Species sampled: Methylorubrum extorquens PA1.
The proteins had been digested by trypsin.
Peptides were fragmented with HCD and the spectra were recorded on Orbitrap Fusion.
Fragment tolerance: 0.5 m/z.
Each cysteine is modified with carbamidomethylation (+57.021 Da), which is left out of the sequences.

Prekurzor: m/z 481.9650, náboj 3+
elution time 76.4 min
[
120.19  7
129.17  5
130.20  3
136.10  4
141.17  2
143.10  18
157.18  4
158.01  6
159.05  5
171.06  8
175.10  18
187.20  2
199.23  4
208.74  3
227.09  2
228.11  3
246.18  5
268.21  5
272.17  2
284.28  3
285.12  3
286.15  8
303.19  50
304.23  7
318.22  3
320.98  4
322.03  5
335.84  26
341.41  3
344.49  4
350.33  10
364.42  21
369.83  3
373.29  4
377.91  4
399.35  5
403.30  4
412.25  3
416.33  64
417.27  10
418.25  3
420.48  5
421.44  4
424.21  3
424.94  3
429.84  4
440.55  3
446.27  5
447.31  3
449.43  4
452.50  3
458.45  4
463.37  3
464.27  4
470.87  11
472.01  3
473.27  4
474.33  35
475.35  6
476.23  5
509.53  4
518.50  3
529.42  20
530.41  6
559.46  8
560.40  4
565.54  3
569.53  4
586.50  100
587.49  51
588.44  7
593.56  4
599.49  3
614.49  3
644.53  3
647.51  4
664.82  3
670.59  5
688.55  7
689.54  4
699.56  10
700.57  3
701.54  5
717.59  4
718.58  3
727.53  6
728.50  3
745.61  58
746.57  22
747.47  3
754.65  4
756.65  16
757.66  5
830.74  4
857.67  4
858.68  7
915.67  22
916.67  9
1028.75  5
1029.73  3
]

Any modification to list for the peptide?
No, none to report.

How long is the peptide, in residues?
Length: 14 residues.

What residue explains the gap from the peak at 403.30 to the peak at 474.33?
The residue mass of alanine (A) is 71.04, which matches the gap of 71.03.

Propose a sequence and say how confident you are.
#1 RVFALTGLGLLGAR (very strong, 99%)

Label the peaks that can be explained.
175.10 y1 | 246.18 y2 | 303.19 y3 | 416.33 y4 | 529.42 y5 | 586.50 y6 | 699.56 y7 | 350.33 y7^2 | 756.65 y8 | 857.67 y9 | 644.53 y13^2 | 403.30 b3 | 474.33 b4 | 688.55 b6 | 745.61 b7 | 858.68 b8 | 915.67 b9 | 1028.75 b10 | 399.35 y4-17 | 335.84 b6-18^2 | 364.42 b7-18^2 | 559.46 a5 | 120.19 imm(F) | 417.27 y4+i | 475.35 b4+i | 530.41 y5+i | 689.54 b6+i | 700.57 y7+i | 746.57 b7+i | 757.66 y8+i | 916.67 b9+i | 1029.73 b10+i

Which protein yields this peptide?
Putative glycosyl transferase (TK0001_3961, A0A2N9ATD6), residues 124 to 137 (other genes whose proteins hold it: 1).

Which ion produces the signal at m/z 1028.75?
What appears at m/z 1028.75 is b10, namely the first 10 residues (RVFALTGLGL), charge 1+.

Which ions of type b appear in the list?
b3, b4, b6, b7, b8, b9 and b10.

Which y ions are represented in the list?
y1, y2, y3, y4, y5, y6, y7, y8, y9 and y13.